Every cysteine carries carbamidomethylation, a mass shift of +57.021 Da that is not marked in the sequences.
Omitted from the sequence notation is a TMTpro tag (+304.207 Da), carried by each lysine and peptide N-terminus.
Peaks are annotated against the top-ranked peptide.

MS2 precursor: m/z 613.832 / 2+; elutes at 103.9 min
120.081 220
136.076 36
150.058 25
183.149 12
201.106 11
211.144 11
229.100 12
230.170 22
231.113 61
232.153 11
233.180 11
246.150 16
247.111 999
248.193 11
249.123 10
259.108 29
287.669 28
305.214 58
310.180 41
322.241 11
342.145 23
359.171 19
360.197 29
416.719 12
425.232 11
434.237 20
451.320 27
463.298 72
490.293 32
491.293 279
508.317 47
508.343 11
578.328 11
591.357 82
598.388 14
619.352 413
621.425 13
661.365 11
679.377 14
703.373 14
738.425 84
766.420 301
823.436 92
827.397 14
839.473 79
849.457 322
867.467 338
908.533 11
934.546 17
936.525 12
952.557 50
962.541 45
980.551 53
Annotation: y_1 = 150.058, y_2 = 247.111, y_3 = 360.197, b_1 = 491.293, b_2 = 619.352, b_3 = 766.420, b_4 = 867.467, b_5 = 980.551, y_2-H2O = 229.100, b_4-H2O = 849.457, b_5-H2O = 962.541, a_1 = 463.298, a_2 = 591.357, a_3 = 738.425, a_4 = 839.473, a_5 = 952.557, LP-CO internal = 183.149, LP internal = 211.144, FT-H2O internal = 231.113, FT internal = 249.123, imm F = 120.081, cleaved tag = 305.214
Peptide call: WQFTLPM (99%)
Mods: only the fixed ones
Protein: Pre-mRNA-processing-splicing factor 8 (Prpf8, G3V6H2)
Residues: 228-234
Observed mass: 1225.649 Da
Peptide ends: one end was not made by the enzyme
Residues the ladder does not order: none

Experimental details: The sample originates from Rattus norvegicus. Proteins were digested with trypsin. Spectra from Q Exactive HF.